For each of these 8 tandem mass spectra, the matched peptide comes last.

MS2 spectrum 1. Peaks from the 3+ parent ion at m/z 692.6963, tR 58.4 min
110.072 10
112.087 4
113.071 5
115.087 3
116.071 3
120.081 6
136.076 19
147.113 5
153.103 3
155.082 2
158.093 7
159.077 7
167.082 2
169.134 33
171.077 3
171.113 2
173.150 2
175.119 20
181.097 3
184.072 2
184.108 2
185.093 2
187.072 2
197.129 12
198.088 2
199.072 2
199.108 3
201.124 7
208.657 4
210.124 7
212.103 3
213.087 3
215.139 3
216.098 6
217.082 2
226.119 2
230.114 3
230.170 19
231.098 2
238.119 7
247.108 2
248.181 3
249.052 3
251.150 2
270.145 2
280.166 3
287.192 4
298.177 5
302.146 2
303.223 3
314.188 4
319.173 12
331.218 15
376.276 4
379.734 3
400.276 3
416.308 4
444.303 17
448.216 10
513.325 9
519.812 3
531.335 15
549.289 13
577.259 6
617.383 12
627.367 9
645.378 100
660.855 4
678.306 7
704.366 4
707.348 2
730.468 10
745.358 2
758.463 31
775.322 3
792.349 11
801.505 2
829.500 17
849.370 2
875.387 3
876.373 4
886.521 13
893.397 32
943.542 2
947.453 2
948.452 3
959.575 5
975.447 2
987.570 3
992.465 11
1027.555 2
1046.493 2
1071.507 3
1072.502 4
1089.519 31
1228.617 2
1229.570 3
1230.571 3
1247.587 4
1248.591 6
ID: [TMT6plex]-TISNLAGTPVTNTEEGSR (confidence 99%)
Mass error: -1.3 ppm
Taxon: Drosophila melanogaster
Annotation: {"R-17 immonium": 112.087, "y(1)-17": 158.093, "internal-GT": 159.077, "internal-PV-28": 169.134, "internal-TP-28": 171.113, "y(1)": 175.119, "internal-TP-18": 181.097, "internal-EG": 187.072, "internal-PV": 197.129, "internal-TP": 199.108, "internal-IS": 201.124, "internal-AGT-18": 212.103, "internal-TE-18": 213.087, "y(4)-17(2+)": 216.098, "internal-AGT": 230.114, "cleaved tag": 230.170, "internal-TE": 231.098, "internal-TPV-18": 280.166, "internal-TPV": 298.177, "y(3)-17": 302.146, "a(1)": 303.223, "y(3)": 319.173, "b(1)": 331.218, "a(2)": 416.308, "b(2)": 444.303, "y(4)": 448.216, "b(3)-18": 513.325, "b(3)": 531.335, "y(5)": 577.259, "a(4)": 617.383, "b(4)-18": 627.367, "b(4)": 645.378, "y(6)": 678.306, "y(14)-18(2+)": 707.348, "a(5)": 730.468, "b(5)": 758.463, "y(7)-17": 775.322, "y(7)": 792.349, "a(6)": 801.505, "b(6)": 829.500, "y(8)-18": 875.387, "y(8)-17": 876.373, "b(7)": 886.521, "y(8)": 893.397, "a(8)": 959.575, "y(9)-17": 975.447, "b(8)": 987.570, "y(9)": 992.465, "y(10)-18": 1071.507, "y(10)-17": 1072.502, "y(10)": 1089.519, "y(12)-18": 1229.570, "y(12)-17": 1230.571, "y(12)": 1247.587, "y(12) M+1": 1248.591}

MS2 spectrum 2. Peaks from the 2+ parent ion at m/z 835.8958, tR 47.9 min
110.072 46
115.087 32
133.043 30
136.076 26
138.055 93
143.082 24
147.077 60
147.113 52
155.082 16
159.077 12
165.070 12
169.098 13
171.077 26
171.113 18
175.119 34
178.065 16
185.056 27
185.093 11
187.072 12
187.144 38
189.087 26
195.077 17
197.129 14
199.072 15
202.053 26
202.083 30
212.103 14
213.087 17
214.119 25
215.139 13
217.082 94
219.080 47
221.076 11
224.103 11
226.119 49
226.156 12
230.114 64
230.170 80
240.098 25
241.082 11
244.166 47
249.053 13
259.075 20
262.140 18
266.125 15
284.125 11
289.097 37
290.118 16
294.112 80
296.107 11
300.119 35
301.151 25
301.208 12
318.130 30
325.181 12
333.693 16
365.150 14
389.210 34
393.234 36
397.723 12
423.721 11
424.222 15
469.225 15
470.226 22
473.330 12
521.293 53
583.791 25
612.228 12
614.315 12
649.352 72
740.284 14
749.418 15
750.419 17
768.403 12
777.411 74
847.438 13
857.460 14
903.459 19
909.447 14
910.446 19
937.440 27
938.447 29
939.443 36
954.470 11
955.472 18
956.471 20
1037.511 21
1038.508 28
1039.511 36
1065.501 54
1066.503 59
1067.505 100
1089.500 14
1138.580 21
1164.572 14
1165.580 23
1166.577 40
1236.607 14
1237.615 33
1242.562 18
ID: [TMT6plex]-YQQQC[Carbamidomethyl]QVAAAM[Oxidation]Q (confidence 99%)
Mass error: +0.9 ppm
Taxon: Drosophila melanogaster
Annotation: {"C(cam) immonium": 133.043, "Y immonium": 136.076, "y(1)": 147.077, "y(2)-64": 230.114, "cleaved tag": 230.170, "y(2)": 294.112, "y(3)-64": 301.151, "y(3)": 365.150, "b(1)": 393.234, "b(2)": 521.293, "b(3)": 649.352, "a(4)": 749.418, "b(4)": 777.411, "a(5)": 909.447, "b(5)": 937.440, "b(5) M+1": 938.447, "a(6)": 1037.511, "b(6)": 1065.501, "b(6) M+1": 1066.503, "b(7)": 1164.572}

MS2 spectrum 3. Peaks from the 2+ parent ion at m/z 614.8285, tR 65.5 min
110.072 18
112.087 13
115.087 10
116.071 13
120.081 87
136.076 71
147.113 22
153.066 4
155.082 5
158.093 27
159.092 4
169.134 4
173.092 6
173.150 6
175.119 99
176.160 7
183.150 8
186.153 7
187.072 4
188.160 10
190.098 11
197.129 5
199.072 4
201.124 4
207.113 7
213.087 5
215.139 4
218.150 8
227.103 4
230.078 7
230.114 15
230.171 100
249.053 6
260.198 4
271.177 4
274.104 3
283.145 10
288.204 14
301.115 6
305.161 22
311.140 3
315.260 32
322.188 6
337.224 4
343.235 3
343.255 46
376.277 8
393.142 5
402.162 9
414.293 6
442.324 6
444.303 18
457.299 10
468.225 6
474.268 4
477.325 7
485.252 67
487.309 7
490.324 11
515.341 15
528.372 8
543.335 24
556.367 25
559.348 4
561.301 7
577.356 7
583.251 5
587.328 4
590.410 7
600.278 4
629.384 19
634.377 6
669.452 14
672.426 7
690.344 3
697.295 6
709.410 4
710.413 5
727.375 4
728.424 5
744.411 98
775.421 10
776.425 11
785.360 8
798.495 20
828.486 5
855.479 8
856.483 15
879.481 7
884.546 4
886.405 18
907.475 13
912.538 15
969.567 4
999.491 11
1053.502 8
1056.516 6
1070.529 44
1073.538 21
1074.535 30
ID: [TMT6plex]-LTANDYFR (confidence 99%)
Mass error: -2.1 ppm
Taxon: Drosophila melanogaster
Annotation: {"R-17 immonium": 112.087, "F immonium": 120.081, "Y immonium": 136.076, "internal-TA-18": 155.082, "y(1)-17": 158.093, "internal-TA": 173.092, "y(1)": 175.119, "internal-ND": 230.078, "cleaved tag": 230.171, "internal-YF-28": 283.145, "internal-AND": 301.115, "y(2)-17": 305.161, "internal-YF": 311.140, "a(1)": 315.260, "y(2)": 322.188, "b(1)": 343.255, "internal-NDY": 393.142, "internal-TAND": 402.162, "b(2)": 444.303, "y(3)-17": 468.225, "y(3)": 485.252, "b(3)": 515.341, "y(4)-17": 583.251, "y(4)": 600.278, "b(4)": 629.384, "y(5)-17": 697.295, "b(5)": 744.411, "y(6)": 785.360, "a(6)": 879.481, "y(7)": 886.405, "b(6)": 907.475}

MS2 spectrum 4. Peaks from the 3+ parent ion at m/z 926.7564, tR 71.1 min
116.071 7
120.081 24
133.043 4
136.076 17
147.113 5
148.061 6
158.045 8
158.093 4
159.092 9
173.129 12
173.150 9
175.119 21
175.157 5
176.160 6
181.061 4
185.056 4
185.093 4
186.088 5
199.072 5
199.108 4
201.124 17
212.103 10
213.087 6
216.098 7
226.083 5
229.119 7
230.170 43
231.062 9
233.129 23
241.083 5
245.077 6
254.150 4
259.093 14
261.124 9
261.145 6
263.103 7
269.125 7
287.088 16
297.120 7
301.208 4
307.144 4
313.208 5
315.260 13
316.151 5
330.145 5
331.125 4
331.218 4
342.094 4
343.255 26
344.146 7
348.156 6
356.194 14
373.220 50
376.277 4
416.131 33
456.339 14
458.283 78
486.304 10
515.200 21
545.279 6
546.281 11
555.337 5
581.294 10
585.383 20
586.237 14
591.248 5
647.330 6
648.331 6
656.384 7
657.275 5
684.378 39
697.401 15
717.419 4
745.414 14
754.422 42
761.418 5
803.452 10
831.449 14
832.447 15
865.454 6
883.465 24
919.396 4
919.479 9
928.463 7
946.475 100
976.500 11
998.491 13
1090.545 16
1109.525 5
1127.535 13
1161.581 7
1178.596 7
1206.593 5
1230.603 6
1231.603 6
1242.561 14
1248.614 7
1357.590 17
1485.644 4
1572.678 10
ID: [TMT6plex]-IDPEFDPYSQDDEDEGPNLPTR (confidence 99%)
Mass error: -1.2 ppm
Taxon: Drosophila melanogaster
Annotation: {"F immonium": 120.081, "Y immonium": 136.076, "y(1)-17": 158.093, "y(1)": 175.119, "internal-DP-28": 185.093, "internal-PT": 199.108, "internal-PN": 212.103, "internal-DP": 213.087, "internal-SQ": 216.098, "cleaved tag": 230.170, "internal-DD": 231.062, "internal-PY-28": 233.129, "internal-DE": 245.077, "internal-PY": 261.124, "internal-FD": 263.103, "internal-GPN": 269.125, "a(1)": 315.260, "internal-PYS-18": 330.145, "internal-SQD": 331.125, "b(1)": 343.255, "internal-PYS": 348.156, "y(3)-17": 356.194, "y(3)": 373.220, "b(2)": 458.283, "y(4)": 486.304, "b(3)": 555.337, "a(4)": 656.384, "b(4)": 684.378, "y(6)": 697.401, "y(7)": 754.422, "a(5)": 803.452, "b(5)": 831.449, "b(5) M+1": 832.447, "y(8)-18": 865.454, "y(8)": 883.465, "b(6)-18": 928.463, "b(6)": 946.475, "y(9)": 998.491, "y(10)-18": 1109.525, "y(10)": 1127.535, "a(8)": 1178.596, "b(8)": 1206.593, "y(11)": 1242.561, "y(12)": 1357.590, "y(13)": 1485.644, "y(14)": 1572.678}

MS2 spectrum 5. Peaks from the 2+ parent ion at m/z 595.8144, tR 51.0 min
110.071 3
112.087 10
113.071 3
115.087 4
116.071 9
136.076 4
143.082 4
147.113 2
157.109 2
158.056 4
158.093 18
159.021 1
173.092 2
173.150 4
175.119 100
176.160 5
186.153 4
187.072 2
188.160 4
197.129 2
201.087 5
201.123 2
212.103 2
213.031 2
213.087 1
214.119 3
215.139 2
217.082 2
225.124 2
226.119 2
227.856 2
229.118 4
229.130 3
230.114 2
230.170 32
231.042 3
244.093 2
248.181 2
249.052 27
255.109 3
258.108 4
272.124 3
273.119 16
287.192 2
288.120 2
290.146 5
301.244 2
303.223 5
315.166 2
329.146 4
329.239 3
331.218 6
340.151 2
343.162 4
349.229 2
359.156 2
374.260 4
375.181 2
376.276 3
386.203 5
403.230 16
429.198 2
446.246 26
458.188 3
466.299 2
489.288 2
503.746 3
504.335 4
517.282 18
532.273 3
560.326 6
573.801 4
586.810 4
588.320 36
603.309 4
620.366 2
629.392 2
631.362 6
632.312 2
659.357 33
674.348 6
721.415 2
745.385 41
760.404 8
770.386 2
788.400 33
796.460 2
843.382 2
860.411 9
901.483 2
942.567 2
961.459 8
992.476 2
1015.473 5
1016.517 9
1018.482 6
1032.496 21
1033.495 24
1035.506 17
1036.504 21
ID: [TMT6plex]-TDAAAELDR (confidence 99%)
Mass error: +0.1 ppm
Taxon: Drosophila melanogaster
Annotation: {"R-17 immonium": 112.087, "internal-AA-28": 115.087, "internal-AA": 143.082, "y(1)-18": 157.109, "y(1)-17": 158.093, "internal-AE-28": 173.092, "y(1)": 175.119, "internal-DA": 187.072, "internal-AE": 201.087, "internal-LD-28": 201.123, "internal-AAA": 214.119, "internal-LD": 229.118, "cleaved tag": 230.170, "internal-DAA": 258.108, "internal-AAE": 272.124, "y(2)-17": 273.119, "y(2)": 290.146, "a(1)": 303.223, "internal-DAAA": 329.146, "b(1)": 331.218, "internal-AAAE": 343.162, "y(3)-17": 386.203, "y(3)": 403.230, "internal-AELD": 429.198, "b(2)": 446.246, "a(3)": 489.288, "b(3)": 517.282, "y(4)": 532.273, "a(4)": 560.326, "precursor-18(2+)": 586.810, "b(4)": 588.320, "y(5)": 603.309, "a(5)": 631.362, "b(5)": 659.357, "y(6)": 674.348, "y(7)": 745.385, "a(6)": 760.404, "b(6)-18": 770.386, "b(6)": 788.400, "y(8)-17": 843.382, "y(8)": 860.411, "b(7)": 901.483, "b(8)": 1016.517}

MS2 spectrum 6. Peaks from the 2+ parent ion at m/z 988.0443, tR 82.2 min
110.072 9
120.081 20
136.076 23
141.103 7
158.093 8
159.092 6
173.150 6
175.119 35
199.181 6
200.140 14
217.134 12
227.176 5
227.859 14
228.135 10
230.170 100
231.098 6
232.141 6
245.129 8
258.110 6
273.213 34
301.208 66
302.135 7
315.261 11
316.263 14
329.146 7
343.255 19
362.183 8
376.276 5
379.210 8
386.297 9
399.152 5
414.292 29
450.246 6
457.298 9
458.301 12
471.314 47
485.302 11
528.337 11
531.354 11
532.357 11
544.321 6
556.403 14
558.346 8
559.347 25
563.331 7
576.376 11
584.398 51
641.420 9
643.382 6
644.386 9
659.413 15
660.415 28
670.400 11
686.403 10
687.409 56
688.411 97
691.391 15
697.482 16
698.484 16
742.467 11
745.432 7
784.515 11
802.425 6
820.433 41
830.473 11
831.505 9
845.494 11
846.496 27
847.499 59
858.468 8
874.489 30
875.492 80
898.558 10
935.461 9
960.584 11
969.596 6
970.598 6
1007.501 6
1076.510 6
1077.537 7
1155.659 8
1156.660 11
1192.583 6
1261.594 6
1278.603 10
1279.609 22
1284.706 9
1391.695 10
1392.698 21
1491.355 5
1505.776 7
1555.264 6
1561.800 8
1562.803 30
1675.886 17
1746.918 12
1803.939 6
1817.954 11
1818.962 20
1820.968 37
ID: [TMT6plex]-ALGLLSNAADEQLAFGR (confidence 99%)
Mass error: +0.2 ppm
Taxon: Drosophila melanogaster
Annotation: {"F immonium": 120.081, "y(1)-17": 158.093, "y(1)": 175.119, "cleaved tag": 230.170, "y(2)": 232.141, "internal-AAD": 258.110, "a(1)": 273.213, "b(1)": 301.208, "y(3)-17": 362.183, "y(3)": 379.210, "a(2)": 386.297, "b(2)": 414.292, "y(4)": 450.246, "b(3)": 471.314, "a(4)": 556.403, "y(5)": 563.331, "b(4)": 584.398, "y(6)": 691.391, "b(5)": 697.482, "b(6)": 784.515, "y(7)-18": 802.425, "y(7)": 820.433, "b(7)": 898.558, "y(8)": 935.461, "b(8)": 969.596, "b(8) M+1": 970.598, "y(10)": 1077.537, "b(10)": 1155.659, "b(10) M+1": 1156.660, "y(12)-17": 1261.594, "y(12)": 1278.603, "b(11)": 1284.706, "y(13)": 1391.695, "y(15)": 1561.800}

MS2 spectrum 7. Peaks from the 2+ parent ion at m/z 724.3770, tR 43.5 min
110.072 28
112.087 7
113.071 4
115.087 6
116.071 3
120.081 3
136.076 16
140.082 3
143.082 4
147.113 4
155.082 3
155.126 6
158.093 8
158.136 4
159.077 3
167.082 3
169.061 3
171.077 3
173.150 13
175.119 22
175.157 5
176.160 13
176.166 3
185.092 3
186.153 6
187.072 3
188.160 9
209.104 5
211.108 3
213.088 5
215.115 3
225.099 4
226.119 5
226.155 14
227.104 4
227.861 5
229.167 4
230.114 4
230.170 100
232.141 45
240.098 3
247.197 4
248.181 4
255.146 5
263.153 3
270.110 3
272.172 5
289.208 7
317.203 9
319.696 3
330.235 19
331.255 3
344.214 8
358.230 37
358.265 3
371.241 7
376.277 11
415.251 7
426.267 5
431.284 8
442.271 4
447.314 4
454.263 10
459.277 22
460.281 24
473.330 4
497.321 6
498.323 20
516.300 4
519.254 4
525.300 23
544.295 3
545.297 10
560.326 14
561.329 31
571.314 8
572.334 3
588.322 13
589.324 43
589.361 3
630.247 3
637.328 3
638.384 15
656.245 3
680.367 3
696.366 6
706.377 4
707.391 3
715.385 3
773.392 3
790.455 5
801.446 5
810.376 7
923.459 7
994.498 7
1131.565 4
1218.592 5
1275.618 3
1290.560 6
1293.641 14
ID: [TMT6plex]-SHALYQTADGR (confidence 99%)
Mass error: -1.6 ppm
Annotation: {"H immonium": 110.072, "R-17 immonium": 112.087, "Y immonium": 136.076, "y(1)-17": 158.093, "y(1)": 175.119, "y(2)-17": 215.115, "cleaved tag": 230.170, "y(2)": 232.141, "a(1)": 289.208, "b(1)": 317.203, "a(2)": 426.267, "b(2)": 454.263, "y(5)": 519.254, "b(3)": 525.300, "b(10)(2+)": 637.328, "b(4)": 638.384, "b(5)": 801.446, "y(7)": 810.376, "y(8)": 923.459, "y(9)": 994.498, "y(10)": 1131.565}

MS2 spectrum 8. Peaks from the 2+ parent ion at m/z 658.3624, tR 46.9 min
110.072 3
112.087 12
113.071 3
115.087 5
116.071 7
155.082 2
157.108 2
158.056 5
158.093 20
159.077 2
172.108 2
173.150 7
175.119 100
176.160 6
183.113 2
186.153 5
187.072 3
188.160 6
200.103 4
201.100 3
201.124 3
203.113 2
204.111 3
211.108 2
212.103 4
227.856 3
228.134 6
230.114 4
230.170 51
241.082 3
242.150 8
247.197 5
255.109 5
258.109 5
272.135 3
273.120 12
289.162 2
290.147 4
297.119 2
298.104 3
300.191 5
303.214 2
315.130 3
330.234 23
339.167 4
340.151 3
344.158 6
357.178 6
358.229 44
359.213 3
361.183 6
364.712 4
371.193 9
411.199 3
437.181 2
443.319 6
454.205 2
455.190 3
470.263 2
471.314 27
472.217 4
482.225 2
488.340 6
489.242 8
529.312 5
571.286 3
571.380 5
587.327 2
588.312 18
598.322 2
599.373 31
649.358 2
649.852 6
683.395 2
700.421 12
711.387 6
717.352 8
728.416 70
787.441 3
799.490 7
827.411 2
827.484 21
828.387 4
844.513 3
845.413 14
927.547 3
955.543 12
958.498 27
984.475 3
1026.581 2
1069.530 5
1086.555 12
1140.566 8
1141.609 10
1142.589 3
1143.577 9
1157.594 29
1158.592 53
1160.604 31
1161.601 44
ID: [TMT6plex]-QLQEVQADR (confidence 99%)
Mass error: +0.6 ppm
Annotation: {"R-17 immonium": 112.087, "y(1)-18": 157.108, "y(1)-17": 158.093, "internal-AD-28": 159.077, "internal-QA-28": 172.108, "y(1)": 175.119, "internal-AD": 187.072, "internal-QA": 200.103, "internal-VQ": 228.134, "internal-QE-28": 230.114, "cleaved tag": 230.170, "internal-LQ": 242.150, "internal-QE": 258.109, "y(2)-18": 272.135, "y(2)-17": 273.120, "y(2)": 290.147, "internal-QAD": 315.130, "a(1)": 330.234, "internal-QEV-18": 339.167, "y(3)-17": 344.158, "internal-QEV": 357.178, "b(1)": 358.229, "y(3)": 361.183, "internal-LQE": 371.193, "a(2)": 443.319, "internal-LQEV": 470.263, "b(2)": 471.314, "y(4)-17": 472.217, "y(4)": 489.242, "y(5)-17": 571.286, "a(3)": 571.380, "y(5)": 588.312, "b(3)": 599.373, "precursor-18(2+)": 649.358, "precursor-17(2+)": 649.852, "a(4)": 700.421, "b(4)-17": 711.387, "y(6)": 717.352, "b(4)": 728.416, "a(5)": 799.490, "b(5)": 827.484, "y(7)-17": 828.387, "y(7)": 845.413, "a(6)": 927.547, "b(6)": 955.543, "y(8)": 958.498, "b(7)": 1026.581, "b(8)": 1141.609}

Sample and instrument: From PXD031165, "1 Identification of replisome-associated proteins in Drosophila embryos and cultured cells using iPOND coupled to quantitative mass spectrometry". Sampled organism(s): Drosophila melanogaster. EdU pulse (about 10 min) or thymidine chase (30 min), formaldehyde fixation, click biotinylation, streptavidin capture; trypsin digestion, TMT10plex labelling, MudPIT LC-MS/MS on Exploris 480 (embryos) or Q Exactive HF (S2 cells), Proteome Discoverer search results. Sample conditions: extract: iPOND streptavidin pull-down of EdU-labelled nascent chromatin; multiplexed conditions: EdU pulse and thymidine chase replicates. Digestion of the proteins employed trypsin. The data were collected using HCD fragmentation.